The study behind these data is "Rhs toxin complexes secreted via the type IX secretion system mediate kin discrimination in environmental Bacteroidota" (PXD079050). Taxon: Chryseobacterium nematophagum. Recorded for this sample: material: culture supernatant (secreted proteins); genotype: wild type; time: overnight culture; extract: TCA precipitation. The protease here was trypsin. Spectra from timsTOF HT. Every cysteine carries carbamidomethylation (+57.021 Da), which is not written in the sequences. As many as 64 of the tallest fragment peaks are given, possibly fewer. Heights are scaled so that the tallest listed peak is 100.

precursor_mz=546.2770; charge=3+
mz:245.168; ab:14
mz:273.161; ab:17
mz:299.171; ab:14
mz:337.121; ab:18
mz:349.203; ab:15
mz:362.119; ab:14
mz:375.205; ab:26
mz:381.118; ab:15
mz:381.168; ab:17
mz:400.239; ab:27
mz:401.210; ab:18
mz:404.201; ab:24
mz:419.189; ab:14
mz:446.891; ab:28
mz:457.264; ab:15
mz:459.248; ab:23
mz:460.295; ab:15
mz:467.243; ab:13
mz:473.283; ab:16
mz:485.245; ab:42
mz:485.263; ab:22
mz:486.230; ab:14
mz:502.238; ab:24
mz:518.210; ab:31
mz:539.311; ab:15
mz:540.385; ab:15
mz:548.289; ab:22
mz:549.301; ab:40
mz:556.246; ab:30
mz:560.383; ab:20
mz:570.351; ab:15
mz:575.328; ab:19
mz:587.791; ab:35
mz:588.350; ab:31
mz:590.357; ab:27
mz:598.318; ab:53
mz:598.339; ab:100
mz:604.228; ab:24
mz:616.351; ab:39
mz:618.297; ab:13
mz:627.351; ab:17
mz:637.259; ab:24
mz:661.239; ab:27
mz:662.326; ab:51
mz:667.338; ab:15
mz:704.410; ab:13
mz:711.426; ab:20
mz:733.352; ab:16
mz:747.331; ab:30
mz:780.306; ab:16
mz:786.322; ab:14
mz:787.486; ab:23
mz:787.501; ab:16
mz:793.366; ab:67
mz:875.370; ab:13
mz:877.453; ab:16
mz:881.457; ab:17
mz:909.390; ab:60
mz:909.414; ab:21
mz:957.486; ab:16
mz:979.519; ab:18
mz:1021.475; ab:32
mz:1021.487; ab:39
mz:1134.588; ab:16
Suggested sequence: QLGFGILDMNYHTK, 0.90
Calculated monoisotopic mass: 1635.8079 Da
Error: +0.8 ppm
Explained intensity: 33%
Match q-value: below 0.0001
Neutral mass: 1635.809 Da
Ion assignments:
m/z 299.17: b(3)
m/z 375.21: int(LGFG)
m/z 446.89: y(11)^3+
m/z 485.25: b(5)-H2O
m/z 486.23: b(5)-NH3
m/z 502.24: y(8)-H2O^2+
m/z 548.29: y(4)
m/z 588.35: a(6)
m/z 598.34: b(6)-H2O
m/z 616.35: b(6)
m/z 662.33: y(5)
m/z 711.43: b(7)-H2O
m/z 793.37: y(6)
m/z 957.49: b(9)-H2O
m/z 1021.48: y(8)